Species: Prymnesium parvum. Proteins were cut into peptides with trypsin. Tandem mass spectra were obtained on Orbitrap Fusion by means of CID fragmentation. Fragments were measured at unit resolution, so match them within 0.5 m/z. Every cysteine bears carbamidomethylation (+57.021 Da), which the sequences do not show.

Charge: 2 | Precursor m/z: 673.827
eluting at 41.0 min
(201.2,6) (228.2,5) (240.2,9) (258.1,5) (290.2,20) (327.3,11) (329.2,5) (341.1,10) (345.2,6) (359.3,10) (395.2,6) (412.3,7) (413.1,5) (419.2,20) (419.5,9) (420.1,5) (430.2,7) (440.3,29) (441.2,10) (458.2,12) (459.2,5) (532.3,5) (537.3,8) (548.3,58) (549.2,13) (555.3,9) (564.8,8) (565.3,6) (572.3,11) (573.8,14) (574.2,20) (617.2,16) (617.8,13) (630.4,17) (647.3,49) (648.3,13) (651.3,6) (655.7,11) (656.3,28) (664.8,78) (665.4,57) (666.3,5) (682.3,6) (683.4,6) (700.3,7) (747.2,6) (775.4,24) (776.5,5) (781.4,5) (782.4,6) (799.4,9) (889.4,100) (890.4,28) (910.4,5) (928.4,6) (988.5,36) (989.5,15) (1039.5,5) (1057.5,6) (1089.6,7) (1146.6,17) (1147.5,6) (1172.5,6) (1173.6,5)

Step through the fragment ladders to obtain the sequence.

The precursor at m/z 673.827 with charge 2+ has a neutral mass of 1345.639 Da.

Start at 19.018 (water plus a proton) and follow the y series from the C-terminus:
y2 290.2: +271.2 = maybe D + R; order not shown
y3 419.2: +129.0 = E
y4 548.3: +129.1 = E
y5 647.3: +99.0 = V
y6 775.4: +128.1 = K/Q
y7 889.4: +114.0 = N
y8 988.5: +99.1 = V
y9 1089.6: +101.1 = T
y10 1146.6: +57.0 = G
Subtract the last y ion from the whole peptide (MH+): 200.0 = maybe A + E, or L/I + S, or T + V; order not shown

b series, N-terminal end first, starting from the mass of a proton (1.007):
b2 201.2: +200.2 = maybe A + E, or L/I + S, or T + V; order not shown
b3 258.1: +56.9 = G
b4 359.3: +101.2 = T
b5 458.2: +98.9 = V
b6 572.3: +114.1 = N
b7 700.3: +128.0 = K/Q
b8 799.4: +99.1 = V
b9 928.4: +129.0 = E
b10 1057.5: +129.1 = E
b11 1172.5: +115.0 = D
Last b ion to whole peptide (MH+, less water): 156.1 = R

So far the sequence reads [200.2]GTVN(K/Q)VEEDR, with masses in place of the unread parts.

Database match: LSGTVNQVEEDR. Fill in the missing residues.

200.2 Da is LS, whose residues add up to 200.116.
Calculated mass 1345.647 Da; observed 1345.639 Da.

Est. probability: 0.99
Interpreted peaks:
201.2  b2
240.2  b3-H2O
258.1  b3
290.2  y2
341.1  b4-H2O
359.3  b4
419.2  y3
430.2  a5
440.3  b5-H2O
441.2  b5-H2O isotope
458.2  b5
459.2  b5 isotope
548.3  y4
549.2  y4 isotope
555.3  b6-NH3
564.8  y10-H2O++
572.3  b6
573.8  y10++
617.2  y11++
630.4  y5-NH3
647.3  y5
648.3  y5 isotope
664.8  precursor-H2O++
682.3  b7-H2O
700.3  b7
775.4  y6
776.5  y6 isotope
781.4  b8-H2O
782.4  b8-NH3
799.4  b8
889.4  y7
890.4  y7 isotope
910.4  b9-H2O
928.4  b9
988.5  y8
989.5  y8 isotope
1039.5  b10-H2O
1057.5  b10
1089.6  y9
1146.6  y10
1147.5  y10 isotope
1172.5  b11
1173.6  b11 isotope